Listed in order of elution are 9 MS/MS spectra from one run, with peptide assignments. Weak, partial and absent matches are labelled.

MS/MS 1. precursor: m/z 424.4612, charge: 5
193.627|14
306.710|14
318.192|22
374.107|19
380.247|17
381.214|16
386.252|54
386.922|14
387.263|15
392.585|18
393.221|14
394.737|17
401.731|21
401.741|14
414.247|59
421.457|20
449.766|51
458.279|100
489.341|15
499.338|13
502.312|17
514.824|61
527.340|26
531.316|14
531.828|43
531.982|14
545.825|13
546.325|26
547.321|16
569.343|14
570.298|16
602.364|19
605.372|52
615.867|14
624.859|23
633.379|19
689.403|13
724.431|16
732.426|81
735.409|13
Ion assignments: 401.731 = y7²⁺, 458.279 = y8²⁺ +L, 514.824 = y9²⁺ +I, 624.859 = y11²⁺ +GY, 732.426 = y13²⁺ +SK, 531.316 = y14³⁺ +K, 414.247 = b4, 527.340 = b5 +I, 545.825 = b10²⁺, 602.364 = b11²⁺ +I, 393.221 = y7-NH3²⁺, 449.766 = y8-NH3²⁺, 615.867 = y11-H2O²⁺, 386.252 = a4, 499.338 = a5
Call: SRGIIKSKGYILQAKRRGS [0.90]

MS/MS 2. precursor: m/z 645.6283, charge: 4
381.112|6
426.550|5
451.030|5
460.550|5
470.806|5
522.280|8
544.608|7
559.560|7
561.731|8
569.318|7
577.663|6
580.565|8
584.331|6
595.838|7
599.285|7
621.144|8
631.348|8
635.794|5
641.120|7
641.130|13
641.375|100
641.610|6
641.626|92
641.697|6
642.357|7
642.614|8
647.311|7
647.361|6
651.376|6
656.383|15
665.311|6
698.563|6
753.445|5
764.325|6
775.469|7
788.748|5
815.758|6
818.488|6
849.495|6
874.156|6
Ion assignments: 470.806 = y10²⁺, 656.383 = y13²⁺ +EEL, 642.357 = b5, 569.318 = b9-H2O²⁺, 641.120 = parent-H2O⁴⁺, 641.375 = parent-NH3⁴⁺, 641.626 = parent-NH3⁴⁺ M+1
Call: QKQKEEQKKLEELKAKAAGKGPL [0.60]

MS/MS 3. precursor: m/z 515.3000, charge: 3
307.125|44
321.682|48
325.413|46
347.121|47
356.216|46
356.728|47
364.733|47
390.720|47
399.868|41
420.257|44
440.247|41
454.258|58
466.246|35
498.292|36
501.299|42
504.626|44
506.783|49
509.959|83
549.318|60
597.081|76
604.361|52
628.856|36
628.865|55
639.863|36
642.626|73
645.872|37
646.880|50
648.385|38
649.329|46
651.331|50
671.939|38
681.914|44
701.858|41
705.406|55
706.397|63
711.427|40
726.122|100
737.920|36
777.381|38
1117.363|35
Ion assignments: 549.318 = y4, 648.385 = y5 +V, 705.406 = y6 +G, 711.427 = b6, 356.216 = b6²⁺, 498.292 = b9²⁺ +QGV, 628.856 = b11²⁺ +NF, 440.247 = b8-NH3²⁺
Call: AIRQKNQGVNFLR [0.90]

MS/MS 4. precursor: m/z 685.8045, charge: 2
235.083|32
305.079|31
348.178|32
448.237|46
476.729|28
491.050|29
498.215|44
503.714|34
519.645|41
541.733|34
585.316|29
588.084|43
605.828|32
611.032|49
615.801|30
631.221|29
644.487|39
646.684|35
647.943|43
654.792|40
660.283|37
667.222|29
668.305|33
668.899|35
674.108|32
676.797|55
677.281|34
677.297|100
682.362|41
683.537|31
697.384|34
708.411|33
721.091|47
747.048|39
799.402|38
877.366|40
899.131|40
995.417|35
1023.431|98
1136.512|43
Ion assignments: 348.178 = y3 +LSE, 1023.431 = b9, 1136.512 = b10 +L, 676.797 = parent-H2O²⁺, 677.281 = parent-NH3²⁺
Call: TDTEDKGEFLSE [0.60]

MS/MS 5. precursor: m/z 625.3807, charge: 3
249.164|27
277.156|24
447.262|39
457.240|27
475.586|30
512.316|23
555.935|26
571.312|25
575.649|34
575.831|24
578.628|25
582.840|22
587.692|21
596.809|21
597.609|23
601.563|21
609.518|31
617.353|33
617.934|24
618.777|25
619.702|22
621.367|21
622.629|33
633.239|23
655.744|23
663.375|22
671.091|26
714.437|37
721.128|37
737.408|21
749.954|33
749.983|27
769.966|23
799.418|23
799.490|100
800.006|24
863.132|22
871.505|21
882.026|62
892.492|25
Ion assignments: 714.437 = y13²⁺, 749.954 = y14²⁺ +A, 799.490 = y15²⁺ +V, 277.156 = b2 +IY, 447.262 = b4 +VA, 249.164 = a2, 619.702 = parent-NH3³⁺
Call: IYVAIGQKRSTVAQLVK [0.60]

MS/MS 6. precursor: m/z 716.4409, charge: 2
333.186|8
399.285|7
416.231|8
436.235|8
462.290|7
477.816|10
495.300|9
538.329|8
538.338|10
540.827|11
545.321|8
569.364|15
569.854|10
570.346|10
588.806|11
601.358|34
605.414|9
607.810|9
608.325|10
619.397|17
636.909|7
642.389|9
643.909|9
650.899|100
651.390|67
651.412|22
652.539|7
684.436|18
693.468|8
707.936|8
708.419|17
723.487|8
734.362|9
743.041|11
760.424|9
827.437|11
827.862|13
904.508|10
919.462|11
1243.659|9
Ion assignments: 333.186 = b3 +GKF, 608.325 = b5 +M[+15.9949]K, 601.358 = b11²⁺, 650.899 = b12²⁺ +V, 416.231 = b4-CH4SO, 642.389 = b12-NH3²⁺, 707.936 = parent-NH3²⁺
Call: GKFM[+15.9949]KPGKVVLVL [0.90]

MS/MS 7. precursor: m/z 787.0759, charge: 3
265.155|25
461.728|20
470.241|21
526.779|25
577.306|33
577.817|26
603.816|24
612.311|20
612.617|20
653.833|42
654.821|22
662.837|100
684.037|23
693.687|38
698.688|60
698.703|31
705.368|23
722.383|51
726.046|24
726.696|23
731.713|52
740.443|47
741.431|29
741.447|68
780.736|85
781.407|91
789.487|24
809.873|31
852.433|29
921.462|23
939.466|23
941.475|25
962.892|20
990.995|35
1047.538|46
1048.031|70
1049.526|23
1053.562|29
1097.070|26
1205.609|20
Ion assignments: 722.383 = y6, 603.816 = y10²⁺, 939.466 = b9, 470.241 = b9²⁺, 526.779 = b10²⁺ +L, 577.306 = b11²⁺ +T, 705.368 = y6-NH3, 921.462 = b9-H2O, 461.728 = b9-NH3²⁺, 781.407 = parent-NH3³⁺
Call: APDGVLEEKLTPQCRPLHNEL [0.45]

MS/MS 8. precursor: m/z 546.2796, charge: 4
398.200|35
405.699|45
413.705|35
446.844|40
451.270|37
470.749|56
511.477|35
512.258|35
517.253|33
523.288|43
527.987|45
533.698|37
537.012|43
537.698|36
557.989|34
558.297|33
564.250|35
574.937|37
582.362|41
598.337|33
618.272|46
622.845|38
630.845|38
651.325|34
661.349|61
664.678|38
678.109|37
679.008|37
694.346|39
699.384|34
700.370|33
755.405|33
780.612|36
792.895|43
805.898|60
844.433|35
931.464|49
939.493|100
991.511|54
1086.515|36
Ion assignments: 398.200 = y3 +HEL, 755.405 = y6 +TQK, 939.493 = y8 +PS, 792.895 = y13²⁺, 679.008 = y17³⁺, 598.337 = b5, 991.511 = b8-H2O, 451.270 = int SIIH
Call: FSIIHFTYSFPSTQKHEL [0.90]

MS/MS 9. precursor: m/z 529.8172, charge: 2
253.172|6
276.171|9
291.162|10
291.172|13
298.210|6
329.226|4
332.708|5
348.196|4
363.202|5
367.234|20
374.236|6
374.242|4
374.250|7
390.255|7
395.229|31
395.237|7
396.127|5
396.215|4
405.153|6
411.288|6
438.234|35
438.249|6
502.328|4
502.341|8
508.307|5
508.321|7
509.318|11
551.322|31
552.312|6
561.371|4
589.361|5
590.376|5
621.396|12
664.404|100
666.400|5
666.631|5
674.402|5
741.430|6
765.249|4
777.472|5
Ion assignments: 291.162 = y3 +KSG, 438.234 = y4 +F, 551.322 = y5 +L, 664.404 = y6 +L, 332.708 = y6²⁺, 777.472 = y7 +I, 395.229 = b4, 508.307 = b5 +L, 621.396 = b6 +L, 367.234 = a4, 276.171 = int FK, 298.210 = int AIL, 363.202 = int FKS, 374.242 = int LLF, 502.341 = int LLFK
Call: [-17.0265]-QVAILLFKSG [0.99]

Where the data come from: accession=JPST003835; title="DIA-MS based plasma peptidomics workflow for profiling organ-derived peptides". The analysed material came from Mus musculus. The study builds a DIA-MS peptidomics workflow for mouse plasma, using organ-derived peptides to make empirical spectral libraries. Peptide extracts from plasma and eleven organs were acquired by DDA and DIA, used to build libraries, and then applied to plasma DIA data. The sample: material: liver; extract: endogenous peptide extract. The samples were not digested with a protease. Instrument for these spectra: timsTOF HT.